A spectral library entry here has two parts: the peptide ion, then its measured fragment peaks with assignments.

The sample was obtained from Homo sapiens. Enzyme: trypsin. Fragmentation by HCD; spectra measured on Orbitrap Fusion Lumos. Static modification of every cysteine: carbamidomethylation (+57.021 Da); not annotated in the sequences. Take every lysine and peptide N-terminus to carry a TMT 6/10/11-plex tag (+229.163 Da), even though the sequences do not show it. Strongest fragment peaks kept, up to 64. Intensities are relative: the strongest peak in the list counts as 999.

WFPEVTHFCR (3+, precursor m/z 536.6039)
#1 [110.071]=322 = imm(H)
#2 [120.081]=142 = imm(F)
#3 [136.076]=83
#4 [158.092]=24 = y1-17
#5 [173.128]=36 = internal VT-28
#6 [173.149]=31
#7 [175.119]=157 = y1
#8 [175.156]=32
#9 [178.322]=73
#10 [195.087]=35
#11 [199.108]=43 = internal PE-28
#12 [201.123]=40 = internal VT
#13 [227.103]=81 = internal PE
#14 [230.170]=330 = whole tag
#15 [232.112]=38
#16 [239.114]=82 = internal TH
#17 [248.180]=33
#18 [257.140]=26 = internal HF-28
#19 [268.165]=159
#20 [285.135]=52 = internal HF
#21 [304.218]=38
#22 [308.107]=34 = internal FC
#23 [310.142]=333 = y4^2
#24 [318.123]=41 = y2-17
#25 [330.272]=21
#26 [335.149]=102 = y2
#27 [336.147]=24
#28 [360.667]=116 = y5^2
#29 [376.276]=100
#30 [386.183]=30 = internal THF
#31 [388.254]=66 = a1
#32 [410.201]=37 = y6^2
#33 [416.250]=314 = b1
#34 [465.192]=60 = y3-17
#35 [473.328]=32
#36 [482.218]=483 = y3
#37 [514.298]=38
#38 [523.249]=60 = y8^2
#39 [530.603]=26 = precursor-18^3
#40 [533.811]=23
#41 [562.316]=27
#42 [563.318]=999 = b2
#43 [601.353]=21
#44 [602.252]=54 = y4-17
#45 [619.277]=434 = y4
#46 [640.872]=67
#47 [648.358]=22
#48 [662.335]=21
#49 [676.299]=38
#50 [702.319]=37 = y5-18
#51 [703.302]=38 = y5-17
#52 [720.324]=491 = y5
#53 [761.418]=165 = a4
#54 [788.418]=34
#55 [789.412]=705 = b4
#56 [819.392]=199 = y6
#57 [860.485]=72 = a5
#58 [888.480]=141 = b5
#59 [930.421]=31 = y7-18
#60 [945.503]=30
#61 [948.433]=85 = y7
#62 [971.513]=62 = b6-18
#63 [989.525]=68 = b6
#64 [1045.485]=110 = y8
Posterior probability: 99%

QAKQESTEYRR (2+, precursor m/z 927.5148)
#1 [156.123]=15
#2 [157.109]=13 = y1-18
#3 [175.119]=389 = y1
#4 [178.323]=48
#5 [230.170]=77 = whole tag
#6 [330.233]=17 = a1
#7 [338.182]=23
#8 [358.230]=44 = b1
#9 [429.266]=16 = b2
#10 [494.284]=66 = y3
#11 [655.305]=14
#12 [680.876]=22 = b8^2
#13 [748.903]=16 = y10^2
#14 [758.529]=13 = a3
#15 [762.409]=25 = b9^2
#16 [786.523]=34 = b3
#17 [794.374]=14 = y6-17
#18 [810.436]=13
#19 [811.407]=49 = y6
#20 [812.931]=18
#21 [818.451]=16
#22 [819.447]=65
#23 [826.461]=33
#24 [827.453]=25
#25 [831.945]=17 = b10-17^2
#26 [832.459]=15
#27 [840.457]=197 = b10^2
#28 [848.963]=53
#29 [849.464]=731
#30 [875.492]=25
#31 [886.594]=14
#32 [888.494]=67
#33 [896.496]=18
#34 [896.984]=36
#35 [897.497]=323
#36 [903.509]=17
#37 [905.010]=15
#38 [905.501]=195
#39 [909.501]=27
#40 [909.994]=63
#41 [910.489]=83
#42 [912.516]=24
#43 [914.588]=24 = b4
#44 [918.510]=284 = precursor-18^2
#45 [919.001]=999 = precursor-17^2
#46 [919.160]=17
#47 [919.450]=15
#48 [1015.638]=22
#49 [1043.622]=70 = b5
#50 [1130.661]=13 = b6
#51 [1231.709]=15 = b7
#52 [1332.758]=18 = a8
#53 [1360.742]=76 = b8
#54 [1496.771]=13
#55 [1522.809]=14
#56 [1523.785]=36 = b9
#57 [1540.813]=37
#58 [1541.780]=20
#59 [1542.801]=30
#60 [1636.884]=14
#61 [1637.877]=50
#62 [1679.899]=105 = b10
#63 [1680.877]=19
#64 [1697.891]=17
Posterior probability: 99%

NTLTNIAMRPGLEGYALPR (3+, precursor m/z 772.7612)
#1 [115.086]=99
#2 [136.075]=198 = imm(Y)
#3 [140.082]=90
#4 [158.092]=77 = y1-17
#5 [175.119]=253 = y1
#6 [178.332]=405
#7 [212.139]=74
#8 [230.170]=441 = whole tag
#9 [255.145]=554 = y2-17
#10 [272.172]=278 = y2
#11 [327.131]=80
#12 [344.212]=202 = b1
#13 [397.209]=69 = internal PGLE
#14 [417.266]=95 = a2
#15 [445.263]=261 = b2
#16 [558.345]=231 = b3
#17 [606.326]=80 = y11-17^2
#18 [622.853]=190 = b9^2
#19 [641.377]=82 = b4-18
#20 [659.392]=185 = b4
#21 [676.381]=326 = y6
#22 [688.336]=87
#23 [714.400]=103
#24 [755.422]=73 = b5-18
#25 [758.086]=134
#26 [767.094]=136 = precursor-17^3
#27 [805.420]=126 = y7
#28 [820.953]=165 = b13^2
#29 [833.479]=79
#30 [849.465]=321 = b14^2
#31 [861.463]=151
#32 [879.965]=70 = y16^2
#33 [880.473]=121 = y16^2+i
#34 [886.518]=172 = b6
#35 [916.999]=206
#36 [917.499]=258
#37 [930.995]=296 = b15^2
#38 [931.497]=432 = b15^2+i
#39 [931.983]=71
#40 [936.511]=109 = y17^2
#41 [937.010]=203 = y17^2+i
#42 [952.519]=134
#43 [953.018]=243
#44 [957.550]=210 = b7
#45 [958.533]=100
#46 [966.514]=272 = b16^2
#47 [967.015]=429 = b16^2+i
#48 [975.522]=180 = y9
#49 [987.030]=105 = y18^2
#50 [987.536]=201 = y18^2+i
#51 [1009.057]=103
#52 [1023.051]=114 = b17^2
#53 [1023.556]=247 = b17^2+i
#54 [1044.558]=227
#55 [1072.064]=93
#56 [1072.575]=999 = y10
#57 [1080.072]=102
#58 [1080.578]=353
#59 [1081.079]=789
#60 [1088.588]=100 = b8
#61 [1211.662]=82 = y11-17
#62 [1227.666]=79 = b9-17
#63 [1228.675]=80 = y11
#64 [1413.718]=79 = y13-17
Posterior probability: 99%

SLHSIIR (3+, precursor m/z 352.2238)
#1 [110.071]=999 = imm(H)
#2 [110.078]=15
#3 [112.087]=21 = imm(R-17)
#4 [115.087]=26
#5 [116.070]=30
#6 [147.113]=20
#7 [155.118]=15
#8 [156.113]=86
#9 [158.092]=78 = y1-17
#10 [158.613]=31
#11 [169.133]=17
#12 [173.128]=173 = internal SI-28
#13 [173.149]=17
#14 [175.119]=280 = y1
#15 [175.156]=25
#16 [178.328]=72
#17 [179.093]=15
#18 [199.181]=41
#19 [201.123]=54 = internal SI
#20 [225.098]=23 = internal HS
#21 [230.170]=269 = whole tag
#22 [234.145]=20
#23 [253.166]=28
#24 [270.180]=58
#25 [271.176]=165 = y2-17
#26 [284.177]=50 = b3^2
#27 [287.192]=30
#28 [288.203]=113 = y2
#29 [289.207]=207 = a1
#30 [290.160]=13
#31 [292.178]=15
#32 [299.191]=53
#33 [304.188]=43 = y5-18^2
#34 [305.184]=22
#35 [313.192]=31 = y5^2
#36 [316.196]=15
#37 [316.229]=19
#38 [316.732]=43
#39 [317.202]=787 = b1
#40 [318.688]=27 = b4-18^2
#41 [327.691]=24 = b4^2
#42 [334.231]=23
#43 [343.254]=18
#44 [346.221]=24 = precursor-18^3
#45 [361.232]=49
#46 [369.262]=31
#47 [376.275]=35
#48 [384.278]=27
#49 [400.278]=18
#50 [401.287]=110 = y3
#51 [402.291]=317 = a2
#52 [412.276]=50 = b2-18
#53 [430.286]=406 = b2
#54 [470.309]=19 = y4-18
#55 [471.291]=19 = y4-17
#56 [488.319]=309 = y4
#57 [498.303]=46
#58 [504.371]=20
#59 [539.351]=17 = a3
#60 [546.365]=14
#61 [607.366]=33 = y5-18
#62 [622.439]=21
#63 [625.375]=26 = y5
#64 [650.442]=14
Posterior probability: 99%

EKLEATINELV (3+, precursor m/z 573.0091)
#1 [118.086]=34 = y1
#2 [120.080]=41
#3 [136.075]=27
#4 [178.326]=51
#5 [185.055]=19
#6 [187.144]=33 = internal TI-28
#7 [211.107]=20
#8 [215.139]=23 = internal TI
#9 [216.097]=16 = internal NE-28
#10 [226.082]=66 = internal NE-18
#11 [228.134]=26 = internal IN
#12 [230.170]=68 = whole tag
#13 [231.170]=68 = y2
#14 [239.103]=15
#15 [244.092]=65 = internal NE
#16 [310.140]=19
#17 [357.176]=16 = internal INE
#18 [362.230]=15
#19 [376.276]=33
#20 [399.925]=22
#21 [415.282]=43 = b3^2
#22 [465.805]=20
#23 [479.803]=181 = b4^2
#24 [496.289]=52
#25 [501.324]=31
#26 [515.321]=241 = b5^2
#27 [536.308]=20
#28 [543.835]=109
#29 [551.847]=112
#30 [556.840]=261 = b6-18^2
#31 [565.345]=31
#32 [565.845]=839 = b6^2
#33 [571.366]=63
#34 [599.383]=15
#35 [600.367]=44
#36 [608.390]=109
#37 [613.381]=119 = b7-18^2
#38 [621.888]=21
#39 [622.387]=458 = b7^2
#40 [630.903]=18
#41 [656.899]=16
#42 [657.405]=25
#43 [665.412]=81
#44 [670.406]=26 = b8-18^2
#45 [678.904]=36
#46 [679.409]=999 = b8^2
#47 [686.393]=33
#48 [718.433]=43
#49 [721.424]=21
#50 [721.933]=58
#51 [729.933]=165
#52 [734.924]=24 = b9-18^2
#53 [735.418]=69 = b9-17^2
#54 [743.426]=21
#55 [743.930]=679 = b9^2
#56 [757.434]=28
#57 [777.961]=18
#58 [800.471]=16 = b10^2
#59 [804.438]=17
#60 [886.477]=35
#61 [958.592]=30 = b4
#62 [1029.634]=27 = b5
#63 [1130.681]=53 = b6
#64 [1331.726]=17
Posterior probability: 99%